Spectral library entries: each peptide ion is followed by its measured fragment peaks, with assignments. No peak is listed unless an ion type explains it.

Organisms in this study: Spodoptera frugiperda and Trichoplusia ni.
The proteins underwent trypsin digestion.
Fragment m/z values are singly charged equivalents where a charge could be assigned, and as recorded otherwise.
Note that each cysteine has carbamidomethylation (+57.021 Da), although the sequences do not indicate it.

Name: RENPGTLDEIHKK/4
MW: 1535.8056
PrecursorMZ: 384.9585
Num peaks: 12
129.102 11 y1-18
147.114 8 y1
159.076 12 internal-GT
266.163 13 internal-HK
275.208 11 y2
286.152 13 b2
372.199 17 a3
383.165 15 b3-17
400.192 100 b3
412.269 18 y3
483.280 11 y8-18^2
769.419 25 y6
Certainty: confident

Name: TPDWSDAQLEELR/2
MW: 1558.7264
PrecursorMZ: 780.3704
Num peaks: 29
159.092 9 Imm-W
171.113 14 a2
175.120 8 y1
185.091 3 internal-PD-28
199.108 10 b2
213.088 18 internal-PD
274.118 5 internal-WS
288.203 15 y2
296.125 6 b3-18
302.114 5 internal-DW
314.136 29 b3
399.168 4 internal-PDW
417.247 8 y3
472.220 16 a4
500.215 4 b4
546.294 7 y4
587.249 2 b5
601.224 4 internal-PDWSD
659.376 15 y5
702.276 2 b6
729.854 10 y12^2
787.435 16 y6
858.468 46 y7
973.500 41 y8
1042.513 2 y9-18
1060.529 100 y9
1229.585 2 y10-17
1246.608 56 y10
1361.635 56 y11
Certainty: confident

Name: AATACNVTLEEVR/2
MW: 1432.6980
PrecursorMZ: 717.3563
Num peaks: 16
133.043 5 Imm-C(cam)
143.082 6 b2
173.091 5 internal-AT
175.119 17 y1
226.118 11 b3-18
244.129 21 b3
274.188 7 y2
297.156 20 b4-18
403.228 7 y3
532.269 8 y4
645.360 8 y5
746.402 100 y6
845.474 26 y7
959.517 38 y8
1119.550 89 y9
1190.568 22 y10
Certainty: confident